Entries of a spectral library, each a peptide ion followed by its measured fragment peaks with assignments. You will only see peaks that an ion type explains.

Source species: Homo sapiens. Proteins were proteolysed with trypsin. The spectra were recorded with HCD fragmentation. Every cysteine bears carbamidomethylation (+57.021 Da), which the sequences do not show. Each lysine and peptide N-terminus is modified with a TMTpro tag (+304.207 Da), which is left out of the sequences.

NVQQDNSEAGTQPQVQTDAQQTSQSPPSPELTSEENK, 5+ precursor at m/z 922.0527
185.092 | 10 (int SP)
212.103 | 9 (int TQ-H2O)
217.082 | 11 (int SE)
226.118 | 22 (int QP)
227.102 | 13 (int PE)
230.113 | 10 (int TQ)
282.145 | 19 (int SPP)
325.187 | 12 (int PQV)
419.259 | 18 (b1)
451.322 | 29 (y1)
453.245 | 13 (int QPQV)
508.240 | 14 (int PPSPE)
518.327 | 32 (b2)
565.364 | 45 (y2)
621.325 | 10 (int PPSPEL)
646.385 | 53 (b3)
669.320 | 11 (int PQVQTD)
675.857 | 11 (y9 2+)
694.407 | 37 (y3)
774.445 | 30 (b4)
807.420 | 12 (y12-H2O 2+)
807.918 | 13 (y12-NH3 2+)
816.426 | 100 (y12 2+)
823.451 | 16 (y4)
889.471 | 26 (b5)
910.482 | 28 (y5)
1003.514 | 21 (b6)
1011.529 | 21 (y6)
1090.546 | 12 (b7)
1219.588 | 21 (b8)
1290.625 | 17 (b9)
1350.708 | 17 (y9)
1576.752 | 13 (b12)
Probability correct: 99%

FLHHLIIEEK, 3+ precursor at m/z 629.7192
110.071 | 100 (Imm-H)
120.081 | 4 (Imm-F)
223.155 | 8 (int LH-CO)
227.175 | 3 (int LI)
251.151 | 5 (int LH)
305.216 | 7 (cleaved tag)
351.717 | 4 (b3 2+)
364.233 | 4 (int HLI)
420.247 | 30 (b4 2+)
451.321 | 14 (y1)
452.286 | 10 (b1)
476.790 | 13 (b5 2+)
533.329 | 3 (b6 2+)
533.832 | 4 (b6 2+ M+1)
562.358 | 3 (y2-H2O)
565.368 | 24 (b2)
580.366 | 8 (y2)
674.431 | 15 (a3)
702.427 | 53 (b3)
709.406 | 12 (y3)
822.489 | 15 (y4)
839.491 | 3 (b4)
935.577 | 6 (y5)
1048.663 | 5 (y6)
Probability correct: 99%